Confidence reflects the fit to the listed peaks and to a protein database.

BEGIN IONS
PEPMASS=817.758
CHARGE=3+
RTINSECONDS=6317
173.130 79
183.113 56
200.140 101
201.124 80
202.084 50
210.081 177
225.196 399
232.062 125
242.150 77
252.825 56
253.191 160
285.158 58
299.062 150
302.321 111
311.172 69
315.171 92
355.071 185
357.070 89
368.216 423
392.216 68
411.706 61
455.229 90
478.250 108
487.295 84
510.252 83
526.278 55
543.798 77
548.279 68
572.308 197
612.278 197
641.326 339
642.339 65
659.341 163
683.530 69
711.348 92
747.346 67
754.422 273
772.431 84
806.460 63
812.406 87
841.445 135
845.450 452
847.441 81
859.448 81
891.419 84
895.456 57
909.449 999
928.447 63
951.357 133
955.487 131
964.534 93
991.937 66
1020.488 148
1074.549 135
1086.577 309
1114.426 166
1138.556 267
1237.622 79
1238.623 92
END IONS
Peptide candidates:
  [+26.0157]-LLDFGSLSNLQVTQPTVGM[+15.9949]NFK - 0.90
PTMs: an acetaldehyde adduct on the N-terminus and oxidation on M19
Monoisotopic mass: 2450.2515 Da
Matched intensity: 67%
Backbone bonds with an ion: 13 of 21
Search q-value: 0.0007
Species: Mus musculus
Peak assignments:
612.278  y(5)
711.348  y(6)
812.406  y(7)
909.449  y(8)
455.229  y(8)^2
1138.556  y(10)
1237.622  y(11)
253.191  b(2)
368.216  b(3)
572.308  b(5)
659.341  b(6)
772.431  b(7)
859.448  b(8)
1086.577  b(10)
548.279  y(5)-CH4SO
845.450  y(8)-CH4SO
1020.488  y(9)-NH3
510.252  y(9)-H2O^2
641.326  b(6)-H2O
754.422  b(7)-H2O
841.445  b(8)-H2O
955.487  b(9)-H2O
225.196  a(2)
173.130  int SL-CO
183.113  int SL-H2O
201.124  int SL
202.084  int SN
242.150  int LQ
1238.623  y(11) iso1

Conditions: The sample comes from Mus musculus. For digestion, trypsin was used. How were the spectra acquired? On Q Exactive HF, using HCD.